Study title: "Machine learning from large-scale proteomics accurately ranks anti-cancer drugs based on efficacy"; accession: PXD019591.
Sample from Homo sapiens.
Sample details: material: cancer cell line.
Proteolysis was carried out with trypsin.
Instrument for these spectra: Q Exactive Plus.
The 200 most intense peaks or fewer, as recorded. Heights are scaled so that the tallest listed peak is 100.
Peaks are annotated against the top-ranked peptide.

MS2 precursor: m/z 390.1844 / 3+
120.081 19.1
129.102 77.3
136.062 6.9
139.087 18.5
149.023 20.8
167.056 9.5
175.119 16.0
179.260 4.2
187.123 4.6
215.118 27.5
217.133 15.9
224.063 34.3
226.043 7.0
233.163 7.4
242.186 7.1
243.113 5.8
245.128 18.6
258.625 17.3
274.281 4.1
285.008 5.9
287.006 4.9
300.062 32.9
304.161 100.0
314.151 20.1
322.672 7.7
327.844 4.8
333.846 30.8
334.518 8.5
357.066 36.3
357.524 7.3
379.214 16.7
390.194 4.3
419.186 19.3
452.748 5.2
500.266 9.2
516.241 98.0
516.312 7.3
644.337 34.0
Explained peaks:
  175.119 y1
  304.161 y2
  419.186 y3
  516.241 y4
  258.625 y4 2+
  644.337 y5
  322.672 y5 2+
  379.214 y6 2+
  452.748 y7 2+
  334.518 y8 3+
  314.151 b3-H3PO4
  357.524 precursor-H3PO4 3+
  217.133 PF-CO internal
  242.186 LK internal
  245.128 PF internal
  120.081 imm F
Candidate: S(ph)PFLKPDER
Assignment confidence: 0.99
Close rivals: none found
PTMs: phosphorylation on S1
Chemical formula: C49H78N13O18P
Monoisotopic mass: 1167.5325 Da
Bond coverage: 8 of 8
Protein match: Splicing factor, arginine/serine-rich 19 (SCAF1, Q9H7N4)
Species: Homo sapiens
Precursor neutral mass: 1167.531 Da